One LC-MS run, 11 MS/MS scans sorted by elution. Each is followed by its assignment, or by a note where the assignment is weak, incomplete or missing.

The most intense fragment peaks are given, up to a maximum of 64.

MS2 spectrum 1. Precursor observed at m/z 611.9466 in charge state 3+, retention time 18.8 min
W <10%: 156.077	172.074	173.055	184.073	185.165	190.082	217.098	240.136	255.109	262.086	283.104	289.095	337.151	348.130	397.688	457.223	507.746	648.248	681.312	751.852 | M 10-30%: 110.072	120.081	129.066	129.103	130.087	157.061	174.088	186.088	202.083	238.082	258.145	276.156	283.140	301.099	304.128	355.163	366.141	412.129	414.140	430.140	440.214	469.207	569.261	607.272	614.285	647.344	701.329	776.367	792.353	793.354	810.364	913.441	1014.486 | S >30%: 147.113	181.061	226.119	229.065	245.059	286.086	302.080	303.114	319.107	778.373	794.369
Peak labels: none made
Leading candidate: unknown
Neutral mass: 1832.818 Da

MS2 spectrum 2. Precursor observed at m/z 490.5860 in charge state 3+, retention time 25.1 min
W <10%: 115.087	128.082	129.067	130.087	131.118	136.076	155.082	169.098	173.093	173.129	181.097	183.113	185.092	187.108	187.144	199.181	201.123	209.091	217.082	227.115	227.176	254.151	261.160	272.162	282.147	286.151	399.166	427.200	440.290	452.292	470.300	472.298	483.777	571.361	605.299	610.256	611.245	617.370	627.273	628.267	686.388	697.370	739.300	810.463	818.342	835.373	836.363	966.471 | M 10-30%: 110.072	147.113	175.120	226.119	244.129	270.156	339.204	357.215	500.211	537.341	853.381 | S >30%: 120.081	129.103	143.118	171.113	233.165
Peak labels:
- y2 +HA, 227.115
- y4 +GD, 399.166
- y5 +T, 500.211
- y6 +Q, 628.267
- y8 +PQ, 853.381
- y8^2+, 427.200
- y9 +L, 966.471
- y11^2+ +DK, 605.299
- b2 +FL, 261.160
- b5 +DKL, 617.370
- y6-18, 610.256
- y6-17, 611.245
- y7-17, 739.300
- y8-18, 835.373
- y8-17, 836.363
- b4-17^2+, 244.129
- a2, 233.165
- int PQ, 226.119
- int LPQ, 339.204
- int LDK, 357.215
- int LDKL, 470.300
- int PQQTGD, 627.273
- imm(H), 110.072
- imm(F), 120.081
Leading candidate: FLDKLPQQTGDHA - 99%
Source protein: Stimulator of interferon genes protein (STING1, Q86WV6); Neutral mass: 1468.736 Da; Order not shown by the fragments: F1-L2, D3-K4, P6-Q7, G10-D11, H12-A13

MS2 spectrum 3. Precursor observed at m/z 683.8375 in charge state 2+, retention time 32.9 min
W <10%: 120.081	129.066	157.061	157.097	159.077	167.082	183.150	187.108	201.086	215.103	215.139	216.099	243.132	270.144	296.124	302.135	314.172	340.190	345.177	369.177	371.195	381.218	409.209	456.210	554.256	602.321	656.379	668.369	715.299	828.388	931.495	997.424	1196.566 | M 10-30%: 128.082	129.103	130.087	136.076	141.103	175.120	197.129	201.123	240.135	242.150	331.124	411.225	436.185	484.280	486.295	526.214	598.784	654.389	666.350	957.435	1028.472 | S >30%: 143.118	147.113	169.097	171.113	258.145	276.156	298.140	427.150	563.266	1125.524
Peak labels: none made
Leading candidate: no reliable match
Neutral mass: 1365.660 Da

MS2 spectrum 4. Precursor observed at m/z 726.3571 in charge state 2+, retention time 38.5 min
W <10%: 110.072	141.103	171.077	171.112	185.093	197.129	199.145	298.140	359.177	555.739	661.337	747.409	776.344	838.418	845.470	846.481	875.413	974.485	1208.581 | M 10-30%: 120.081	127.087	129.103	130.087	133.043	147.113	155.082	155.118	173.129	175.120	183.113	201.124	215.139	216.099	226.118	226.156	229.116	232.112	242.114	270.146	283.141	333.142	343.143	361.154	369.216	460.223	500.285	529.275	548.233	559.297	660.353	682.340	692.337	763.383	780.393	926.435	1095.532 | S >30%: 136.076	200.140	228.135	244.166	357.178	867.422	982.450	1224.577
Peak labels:
- y1 +R, 175.120
- y6, 780.393
- y7 +S, 867.422
- y8 +D, 982.450
- y9 +I, 1095.532
- y10 +E, 1224.577
- b2 +NI, 228.135
- b3 +E, 357.178
- a2, 200.140
- imm(Y), 136.076
Leading candidate: NIEIDSP[Oxidation]YEISR - 70%
Neutral mass: 1450.700 Da

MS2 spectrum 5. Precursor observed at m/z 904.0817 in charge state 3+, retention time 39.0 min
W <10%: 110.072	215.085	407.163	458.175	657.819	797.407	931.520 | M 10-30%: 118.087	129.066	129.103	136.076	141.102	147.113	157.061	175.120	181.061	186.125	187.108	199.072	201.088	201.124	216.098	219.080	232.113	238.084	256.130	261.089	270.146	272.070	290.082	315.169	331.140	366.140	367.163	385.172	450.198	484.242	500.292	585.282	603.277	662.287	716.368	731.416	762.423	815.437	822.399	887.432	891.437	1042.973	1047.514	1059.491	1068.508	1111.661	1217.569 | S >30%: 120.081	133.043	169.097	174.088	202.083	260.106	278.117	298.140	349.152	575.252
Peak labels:
- y1 +V, 118.087
- y2 +C[Carbamidomethyl], 278.117
- y3 +E, 407.163
- y5 +PA, 575.252
- y6 +S, 662.287
- b2 +NS, 202.083
- b3 +F, 349.152
- b4 +T, 450.198
- y2-18, 260.106
- b3-18, 331.140
- b19-18^2+, 1059.491
- a2, 174.088
- int SPA, 256.130
- int PAE, 298.140
- int NTV, 315.169
- int SPAE, 385.172
- int PAEC[Carbamidomethyl], 458.175
- imm(H), 110.072
- imm(F), 120.081
- imm(C(cam)), 133.043
Leading candidate: NSFTC[Carbamidomethyl]QVTH[Oxidation]EGNTVEKSLSPAEC[Carbamidomethyl]V - 30%
Neutral mass: 2709.223 Da

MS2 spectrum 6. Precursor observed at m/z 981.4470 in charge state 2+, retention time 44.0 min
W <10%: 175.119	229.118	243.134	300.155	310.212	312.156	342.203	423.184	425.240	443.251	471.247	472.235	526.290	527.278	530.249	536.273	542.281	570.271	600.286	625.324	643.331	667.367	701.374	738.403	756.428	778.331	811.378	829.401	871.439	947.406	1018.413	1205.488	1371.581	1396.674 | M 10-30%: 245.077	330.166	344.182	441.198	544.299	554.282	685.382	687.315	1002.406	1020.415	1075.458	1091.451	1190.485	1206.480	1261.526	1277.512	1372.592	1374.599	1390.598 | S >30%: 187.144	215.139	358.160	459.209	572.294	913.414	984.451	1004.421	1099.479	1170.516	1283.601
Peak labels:
- y1 +R, 175.119
- y6, 778.331
- y8 +P[Oxidation]E, 1020.415
- y9 +A, 1091.451
- y10 +D, 1206.480
- y11 +A, 1277.512
- y12 +L, 1390.598
- b2 +TL, 215.139
- b3 +E, 344.182
- b4 +D, 459.209
- b5 +I, 572.294
- b6 +L, 685.382
- b7 +A, 756.428
- b8 +D, 871.439
- y8-18, 1002.406
- y12-18, 1372.592
- b4-18, 441.198
- b5-18, 554.282
- b6-18, 667.367
- b7-18, 738.403
- a2, 187.144
- a5, 544.299
- int LAD, 300.155
- int DIL, 342.203
- int LED, 358.160
- int LEDI, 471.247
Leading candidate: TLEDILADAP[Oxidation]ESQNNC[Carbamidomethyl]R - 65%
Neutral mass: 1960.879 Da

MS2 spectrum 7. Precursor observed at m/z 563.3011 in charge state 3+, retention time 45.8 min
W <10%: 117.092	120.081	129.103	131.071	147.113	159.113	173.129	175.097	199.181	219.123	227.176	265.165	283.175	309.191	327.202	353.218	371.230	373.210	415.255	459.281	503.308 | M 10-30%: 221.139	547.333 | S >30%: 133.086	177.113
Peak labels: none made
Leading candidate: no peptide assigned
Neutral mass: 1686.881 Da

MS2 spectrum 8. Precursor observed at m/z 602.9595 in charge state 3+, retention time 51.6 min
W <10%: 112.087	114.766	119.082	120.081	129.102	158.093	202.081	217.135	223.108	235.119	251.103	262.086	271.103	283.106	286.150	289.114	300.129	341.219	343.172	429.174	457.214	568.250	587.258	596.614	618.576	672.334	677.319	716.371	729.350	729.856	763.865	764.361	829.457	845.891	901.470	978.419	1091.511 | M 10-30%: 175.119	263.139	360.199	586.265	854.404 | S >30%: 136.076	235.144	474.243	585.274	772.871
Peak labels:
- y1 +R, 175.119
- y3 +GQ, 360.199
- y4 +N, 474.243
- y6 +LE, 716.371
- y7 +L, 829.457
- y11^2+, 672.334
- y12^2+ +N, 729.350
- y13^2+ +S, 772.871
- y14^2+ +Y, 854.404
- b2 +VY, 263.139
- b8, 978.419
- b9 +L, 1091.511
- y1-17, 158.093
- y2-17, 286.150
- y3-17, 343.172
- y4-17, 457.214
- y5-18, 585.274
- y5-17, 586.265
- y13-18^2+, 763.865
- y13-17^2+, 764.361
- y14-17^2+, 845.891
- a2, 235.144
- int SN, 202.081
- int YS-28, 223.108
- int YS, 251.103
- int SNS-18, 271.103
- int SNS, 289.114
- int NGQ, 300.129
- int ENGQ, 429.174
- imm(R-17), 112.087
- imm(Y), 136.076
- y12^2+ M+1, 729.856
Leading candidate: VYSNSIYELLENGQR plus a sodium ion in place of a proton (+21.982 Da), site not determined - 90%
Source protein: Stimulator of interferon genes protein (STING1, Q86WV6); Neutral mass: 1805.857 Da

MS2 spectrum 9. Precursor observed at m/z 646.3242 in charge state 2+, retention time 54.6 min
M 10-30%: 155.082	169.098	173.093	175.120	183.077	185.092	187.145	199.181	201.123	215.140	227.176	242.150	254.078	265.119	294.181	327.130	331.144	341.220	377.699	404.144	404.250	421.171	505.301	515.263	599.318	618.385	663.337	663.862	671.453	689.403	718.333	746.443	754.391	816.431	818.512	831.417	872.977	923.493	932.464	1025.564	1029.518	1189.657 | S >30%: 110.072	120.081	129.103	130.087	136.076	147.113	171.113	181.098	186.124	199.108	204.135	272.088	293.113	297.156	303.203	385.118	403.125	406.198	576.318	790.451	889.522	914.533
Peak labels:
- y1 +K, 147.113
- y5, 576.318
- y6 +L, 689.403
- y7 +T, 790.451
- y8 +V, 889.522
- b3 +SN[Ammonia-loss]S, 272.088
- b4 +M, 403.125
- y1-18, 129.103
- y1-17, 130.087
- b3-18, 254.078
- b4-18, 385.118
- int LGC[Carbamidomethyl], 331.144
Leading candidate: SN[Ammonia-loss]SMVTLGC[Carbamidomethyl]LVK - 70%
Neutral mass: 1290.634 Da

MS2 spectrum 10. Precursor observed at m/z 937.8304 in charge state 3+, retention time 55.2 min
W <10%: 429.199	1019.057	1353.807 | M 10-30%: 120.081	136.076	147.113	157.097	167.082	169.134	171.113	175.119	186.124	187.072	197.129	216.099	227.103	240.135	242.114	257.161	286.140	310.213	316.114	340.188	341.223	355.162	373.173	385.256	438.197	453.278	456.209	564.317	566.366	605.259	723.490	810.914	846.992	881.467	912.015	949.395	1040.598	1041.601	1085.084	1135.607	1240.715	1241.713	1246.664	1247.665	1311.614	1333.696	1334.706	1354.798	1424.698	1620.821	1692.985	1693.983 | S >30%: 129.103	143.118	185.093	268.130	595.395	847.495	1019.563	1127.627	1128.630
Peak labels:
- y1 +R, 175.119
- y3 +PL, 385.256
- y5 +PL, 595.395
- y6 +K, 723.490
- y9 +GME, 1040.598
- y10 +S, 1127.627
- y10^2+, 564.317
- y11 +I, 1240.715
- y12 +L, 1353.807
- y15 +PEL, 1692.985
- y15^2+, 846.992
- y18^2+ +SQE, 1019.057
- b2 +AV, 171.113
- a2, 143.118
- int PST-18, 268.130
- int PST, 286.140
- int PEL, 340.188
- int QEP, 355.162
- int PSTS, 373.173
- int PSTSTM, 605.259
- y15^2+ M+1, 847.495
- y9 M+1, 1041.601
- y10 M+1, 1128.630
- y11 M+1, 1241.713
- y12 M+1, 1354.798
Leading candidate: AVPSTSTMSQEPELLISGMEKPLPLR - 90%
Source protein: Stimulator of interferon genes protein (STING1, Q86WV6); Neutral mass: 2810.469 Da; Order not shown by the fragments: A1-V2, P3-M8, S9-E11, P12-L14, G18-E20, P22-L23, P24-L25

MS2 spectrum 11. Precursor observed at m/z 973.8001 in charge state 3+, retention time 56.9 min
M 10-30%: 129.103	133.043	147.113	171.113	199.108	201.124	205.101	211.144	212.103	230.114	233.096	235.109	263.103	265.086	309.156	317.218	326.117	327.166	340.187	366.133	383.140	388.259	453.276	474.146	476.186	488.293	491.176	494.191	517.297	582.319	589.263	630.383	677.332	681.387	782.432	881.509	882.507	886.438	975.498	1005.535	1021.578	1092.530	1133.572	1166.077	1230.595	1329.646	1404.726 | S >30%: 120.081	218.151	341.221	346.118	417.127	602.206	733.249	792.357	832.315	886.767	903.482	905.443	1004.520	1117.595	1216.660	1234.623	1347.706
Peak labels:
- y1 +K, 147.113
- y2 +A, 218.151
- y3 +V, 317.218
- y4 +A, 388.259
- y5 +E, 517.297
- y6 +L, 630.383
- y9 +GTD, 903.482
- y10 +T, 1004.520
- y11 +E, 1133.572
- y12 +T, 1234.623
- y13 +L, 1347.706
- y14 +G, 1404.726
- y20^2+, 1092.530
- y24^3+, 886.438
- b2 +FD, 263.103
- b5 +PTQ, 589.263
- y1-18, 129.103
- y2-17, 201.124
- a2, 235.109
- int PTQ-18, 309.156
- int PTQ, 327.166
- imm(F), 120.081
- imm(C(cam)), 133.043
- y24^3+ M+1, 886.767
Leading candidate: FDPTQFQDC[Carbamidomethyl]IIQGLTETGTDLEAVAK + a sodium ion in place of a proton (+21.982 Da) (site open) - 90%
Source protein: eIF5-mimic protein 2 (BZW1, Q7L1Q6); Neutral mass: 2918.378 Da

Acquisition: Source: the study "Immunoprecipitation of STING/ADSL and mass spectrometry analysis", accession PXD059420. Origin (species): Homo sapiens. Conditions of this sample: strain: BT-549; material: cells; genotype: Flag-STING expression; treatment: anti-Flag immunoprecipitation. Enzymatic digestion was performed using trypsin. Fragment spectra were generated by HCD and measured on LTQ Orbitrap Elite.